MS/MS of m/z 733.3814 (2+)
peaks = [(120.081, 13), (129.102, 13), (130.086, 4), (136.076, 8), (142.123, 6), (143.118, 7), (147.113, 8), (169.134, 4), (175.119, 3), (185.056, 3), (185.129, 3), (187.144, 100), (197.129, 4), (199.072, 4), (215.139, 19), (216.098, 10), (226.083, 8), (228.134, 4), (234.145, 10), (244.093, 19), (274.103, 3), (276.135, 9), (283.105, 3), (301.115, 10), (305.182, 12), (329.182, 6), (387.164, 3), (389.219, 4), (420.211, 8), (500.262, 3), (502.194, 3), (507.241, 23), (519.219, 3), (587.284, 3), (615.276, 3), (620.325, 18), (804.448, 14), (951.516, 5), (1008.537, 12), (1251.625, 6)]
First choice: TINEGFALLSDASK
Probability correct: 0.99
Theoretical neutral mass: 1464.7460 Da | Intensity explained: 87% | Cleavages seen: 11 of 13 | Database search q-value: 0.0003 | Measured neutral mass: 1464.748 Da | Order not shown by the fragments: T1-I2, A7-L8
What each peak is:
147.113,y1
234.145,y2
305.182,y3
420.211,y4
507.241,y5
620.325,y6
804.448,y8
951.516,y9
1008.537,y10
1251.625,y12
215.139,b2
329.182,b3
129.102,y1-H2O
130.086,y1-NH3
197.129,b2-H2O
187.144,a2
185.129,internal AL
216.098,internal NE-CO
226.083,internal NE-H2O
228.134,internal IN
244.093,internal NE
274.103,internal SDA
276.135,internal GFA
283.105,internal NEG-H2O
301.115,internal NEG
389.219,internal GFAL
120.081,F immonium

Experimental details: Sample organism: Treponema denticola ATCC 35405. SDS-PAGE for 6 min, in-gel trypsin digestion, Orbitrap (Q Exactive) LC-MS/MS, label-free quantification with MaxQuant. Experimental condition: strain: ATCC 35405. The protein sample was treated with trypsin for digestion. Instrument: Q Exactive, HCD.